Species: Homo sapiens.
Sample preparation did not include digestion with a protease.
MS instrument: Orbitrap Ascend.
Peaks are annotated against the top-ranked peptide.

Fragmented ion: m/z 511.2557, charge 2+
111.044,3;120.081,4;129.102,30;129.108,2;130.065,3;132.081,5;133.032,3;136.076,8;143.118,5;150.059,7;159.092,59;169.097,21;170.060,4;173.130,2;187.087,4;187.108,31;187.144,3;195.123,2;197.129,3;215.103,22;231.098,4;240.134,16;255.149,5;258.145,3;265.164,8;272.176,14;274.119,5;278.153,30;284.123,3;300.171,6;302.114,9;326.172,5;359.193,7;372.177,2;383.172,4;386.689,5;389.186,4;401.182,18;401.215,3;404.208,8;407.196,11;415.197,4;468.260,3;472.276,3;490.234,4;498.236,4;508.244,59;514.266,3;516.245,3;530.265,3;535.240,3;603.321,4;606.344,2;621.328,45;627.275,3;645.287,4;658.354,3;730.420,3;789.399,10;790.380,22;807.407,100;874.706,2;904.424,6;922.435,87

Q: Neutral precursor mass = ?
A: The neutral mass is 1020.497 Da, from (m/z − 1.00728) × 2.

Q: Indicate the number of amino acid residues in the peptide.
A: A total of 8 residues.

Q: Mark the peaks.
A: 150.059 = y1 | 159.092 = immonium W | 187.108 = a2 | 215.103 = b2 | 231.098 = internal TE | 240.134 = internal EK-H2O | 258.145 = internal EK | 272.176 = internal WL-CO | 274.119 = internal DW-CO | 278.153 = y2 | 300.171 = internal WL | 302.114 = internal DW | 359.193 = internal TEK | 383.172 = b3-H2O | 389.186 = y3-H2O | 401.182 = b3 | 404.208 = y6^2+ | 407.196 = y3 | 415.197 = internal DWL | 472.276 = internal LTEK | 490.234 = y4-H2O | 508.244 = y4 | 514.266 = b4 | 516.245 = internal DWLT | 530.265 = internal WLTE | 603.321 = y5-H2O | 621.328 = y5 | 789.399 = y6-H2O | 790.380 = y6-NH3 | 807.407 = y6 | 904.424 = y7-H2O | 922.435 = y7

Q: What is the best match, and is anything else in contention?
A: VDWLTEKM
Match confidence: 99%

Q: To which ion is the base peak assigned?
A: m/z 807.407, ion y6, the last 6 residues (WLTEKM), charge 1+.

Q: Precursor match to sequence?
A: Theory gives m/z 511.2548; the error is then +1.8 ppm.

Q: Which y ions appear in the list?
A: y1, y2, y3, y4, y5, y6 and y7.